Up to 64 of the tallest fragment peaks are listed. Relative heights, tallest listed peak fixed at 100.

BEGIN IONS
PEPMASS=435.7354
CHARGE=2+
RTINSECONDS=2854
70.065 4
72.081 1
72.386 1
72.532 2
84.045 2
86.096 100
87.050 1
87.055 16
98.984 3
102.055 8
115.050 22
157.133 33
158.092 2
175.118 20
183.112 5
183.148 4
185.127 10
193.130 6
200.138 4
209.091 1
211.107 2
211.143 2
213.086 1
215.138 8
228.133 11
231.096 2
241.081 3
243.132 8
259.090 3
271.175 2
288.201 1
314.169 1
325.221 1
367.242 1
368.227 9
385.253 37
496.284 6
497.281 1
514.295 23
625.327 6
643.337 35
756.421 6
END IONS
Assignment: [+43.0058]-ALEEPIR
Assignment confidence: probable, 90%
Alternative assignments: none close
PTMs: carbamylation on the N-terminus
Calculated mass: 869.4607 Da
Error: -5.1 ppm
Intensity explained: 83%
Backbone bonds with an ion: 6 of 6
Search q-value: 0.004
Peak identities: 70.07 (immonium P), 84.05 (immonium E-H2O), 86.10 (immonium L/I), 87.06 (a1), 102.06 (immonium E), 115.05 (b1), 158.09 (y1-NH3), 175.12 (y1), 183.15 (internal-PI-CO), 200.14 (a2), 211.14 (internal-PI), 215.14 (internal-LE-CO), 228.13 (b2), 231.10 (internal-EE-CO), 241.08 (internal-EE-H2O), 243.13 (internal-LE), 259.09 (internal-EE), 271.18 (y2-NH3), 288.20 (y2), 367.24 (y3-H2O), 368.23 (y3-NH3), 385.25 (y3), 496.28 (y4-H2O), 514.30 (y4), 625.33 (y5-H2O), 643.34 (y5), 756.42 (y6)

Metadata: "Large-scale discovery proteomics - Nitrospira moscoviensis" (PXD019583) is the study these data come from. Sample origin: Nitrospira moscoviensis. Conditions of this sample: run type: fraction series; strain: M-1; genome: NZ_CP011801.1; material: cells; medium: NOB mineral salts medium with nitrite; setting: membrane bioreactor, steady state; extract: soluble protein fraction, high pH reversed-phase fractionated; fraction: high pH fraction 1. Proteolysis: trypsin. The mass spectrometer was Q Exactive.